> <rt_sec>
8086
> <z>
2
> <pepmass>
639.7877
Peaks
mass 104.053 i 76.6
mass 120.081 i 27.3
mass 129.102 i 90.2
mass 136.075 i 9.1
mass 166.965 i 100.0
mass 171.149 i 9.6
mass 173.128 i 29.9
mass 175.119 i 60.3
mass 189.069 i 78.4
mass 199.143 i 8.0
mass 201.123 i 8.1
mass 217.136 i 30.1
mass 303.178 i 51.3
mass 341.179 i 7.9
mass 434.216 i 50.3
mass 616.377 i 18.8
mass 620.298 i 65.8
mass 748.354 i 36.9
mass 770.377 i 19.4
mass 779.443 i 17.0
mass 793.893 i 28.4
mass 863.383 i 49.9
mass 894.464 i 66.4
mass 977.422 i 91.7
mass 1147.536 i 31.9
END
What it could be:
#1 MGLNDQWMQR, probability 0.99
PTMs: none
Theoretical neutral mass: 1277.5645 Da
Precursor mass error: -2.9 ppm
Share of listed intensity explained: 56%
Cleavages seen: 9 of 9
From protein: Adenosylmethionine-8-amino-7-oxononanoate aminotransferase (bioA, Q88D44)
Residues the ladder does not order: none
Annotated peaks:
977.422,y7
189.069,b2
104.053,M immonium
620.298,y4
175.119,y1
303.178,y2
434.216,y3
863.383,y6
748.354,y5
1147.536,y9

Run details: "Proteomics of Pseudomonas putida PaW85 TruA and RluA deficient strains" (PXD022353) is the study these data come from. This one is from Pseudomonas putida KT2440. Sample conditions: strain: PaW85 (KT2440 isogenic); material: whole cells; genotype: rluA deletion; medium: M9 glucose + casamino acids; time: mid-log phase. The proteins had been digested by trypsin. Recorded on LTQ Orbitrap XL.